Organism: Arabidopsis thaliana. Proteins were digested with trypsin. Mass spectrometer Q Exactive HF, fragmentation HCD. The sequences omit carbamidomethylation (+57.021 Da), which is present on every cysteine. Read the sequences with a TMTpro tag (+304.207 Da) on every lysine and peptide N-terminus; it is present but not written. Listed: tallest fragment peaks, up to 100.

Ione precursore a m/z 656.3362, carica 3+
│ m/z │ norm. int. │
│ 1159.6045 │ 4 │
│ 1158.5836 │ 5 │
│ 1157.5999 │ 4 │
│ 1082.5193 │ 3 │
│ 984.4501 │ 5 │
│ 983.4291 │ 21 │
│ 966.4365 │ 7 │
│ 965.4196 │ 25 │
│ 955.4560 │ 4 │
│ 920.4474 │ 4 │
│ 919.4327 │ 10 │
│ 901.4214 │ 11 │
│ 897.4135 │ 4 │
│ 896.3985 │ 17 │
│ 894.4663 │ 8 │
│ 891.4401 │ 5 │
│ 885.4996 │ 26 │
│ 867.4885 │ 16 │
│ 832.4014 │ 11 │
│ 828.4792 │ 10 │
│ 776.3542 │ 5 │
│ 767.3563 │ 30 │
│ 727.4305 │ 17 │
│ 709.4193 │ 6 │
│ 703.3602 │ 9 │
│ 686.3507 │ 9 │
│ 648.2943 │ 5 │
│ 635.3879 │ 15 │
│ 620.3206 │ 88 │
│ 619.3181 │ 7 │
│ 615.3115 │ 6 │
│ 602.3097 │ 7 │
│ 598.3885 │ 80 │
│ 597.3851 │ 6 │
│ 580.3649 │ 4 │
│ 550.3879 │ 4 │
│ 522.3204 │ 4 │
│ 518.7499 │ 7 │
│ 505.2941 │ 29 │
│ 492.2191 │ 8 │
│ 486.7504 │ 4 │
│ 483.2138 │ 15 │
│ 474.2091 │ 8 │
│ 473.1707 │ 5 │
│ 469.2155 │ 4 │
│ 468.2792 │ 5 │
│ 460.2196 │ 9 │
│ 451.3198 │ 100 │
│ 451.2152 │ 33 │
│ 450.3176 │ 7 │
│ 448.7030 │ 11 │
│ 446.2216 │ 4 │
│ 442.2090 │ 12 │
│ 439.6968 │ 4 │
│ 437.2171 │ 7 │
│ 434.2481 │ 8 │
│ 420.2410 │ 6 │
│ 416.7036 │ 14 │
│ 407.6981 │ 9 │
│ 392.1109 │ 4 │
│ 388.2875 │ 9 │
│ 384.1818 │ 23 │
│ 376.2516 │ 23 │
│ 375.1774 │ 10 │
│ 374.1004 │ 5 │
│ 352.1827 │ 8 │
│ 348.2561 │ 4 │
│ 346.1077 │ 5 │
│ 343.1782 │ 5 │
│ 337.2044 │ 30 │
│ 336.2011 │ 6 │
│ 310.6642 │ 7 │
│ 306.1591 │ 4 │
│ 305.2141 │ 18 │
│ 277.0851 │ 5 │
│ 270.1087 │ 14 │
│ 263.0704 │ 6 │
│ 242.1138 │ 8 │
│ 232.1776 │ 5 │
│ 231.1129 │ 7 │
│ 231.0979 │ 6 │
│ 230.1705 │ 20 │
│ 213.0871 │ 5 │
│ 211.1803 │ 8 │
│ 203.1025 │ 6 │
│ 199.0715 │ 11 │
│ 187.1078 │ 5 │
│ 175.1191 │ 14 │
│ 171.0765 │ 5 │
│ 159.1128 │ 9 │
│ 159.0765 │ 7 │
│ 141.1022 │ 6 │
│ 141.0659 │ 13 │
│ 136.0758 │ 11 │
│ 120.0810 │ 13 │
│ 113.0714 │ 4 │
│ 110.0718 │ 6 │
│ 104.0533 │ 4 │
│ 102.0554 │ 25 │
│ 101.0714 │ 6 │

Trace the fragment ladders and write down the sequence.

With m/z 656.3362 and charge 3+, the precursor has a neutral mass of 1965.987 Da.

y ladder (C-terminus first), start = water + proton (19.018):
y1 451.3198: +432.3020 = K(+304.21)
y2 598.3885: +147.0687 = F
y3 727.4305: +129.0420 = E
y4 828.4792: +101.0487 = T
y5 885.4996: +57.0204 = G
Difference between MH+ and the last y ion: 1081.49 = a gap, left open

Reading the b ions from the N-terminus, with a proton (1.007) as the start:
b1 376.2516: +375.2443 = A with the terminal +304.21
b2 505.2941: +129.0425 = E
b3 620.3206: +115.0265 = D
b4 767.3563: +147.0357 = M(+15.99)
b5 896.3985: +129.0422 = E
b6 983.4291: +87.0306 = S

Joining the ladders at b 983.4291 and y 885.4996: 99.07 = V

With a calculated mass of 1965.985 Da, AEDM[+15.9949]ESVGTEFK is the matched peptide.

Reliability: 99%
Peak labels: y1 451.3198; y2 598.3885; y3 727.4305; y4 828.4792; y5 885.4996; b1 376.2516; b2 505.2941; b3 620.3206; b4 767.3563; b5 896.3985; b6 983.4291; y3-H2O 709.4193; y5-H2O 867.4885; y5-H2O²⁺ 434.2481; b3-H2O 602.3097; b4-CH4SO 703.3602; b5-CH4SO 832.4014; b6-CH4SO 919.4327; b6-H2O 965.4196; a1 348.2561; int GT-H2O 141.0659; int GT 159.0765; int SV-CO 159.1128; int SV 187.1078; int TE-CO 203.1025; int TE-H2O 213.0871; int TE 231.0979; int DM[+15.9949] 263.0704; int M[+15.9949]E 277.0851; int EDM[+15.9949]-H2O 374.1004; int EDM[+15.9949] 392.1109; immonium E 102.0554; immonium M 104.0533; immonium F 120.0810; intact tag 305.2141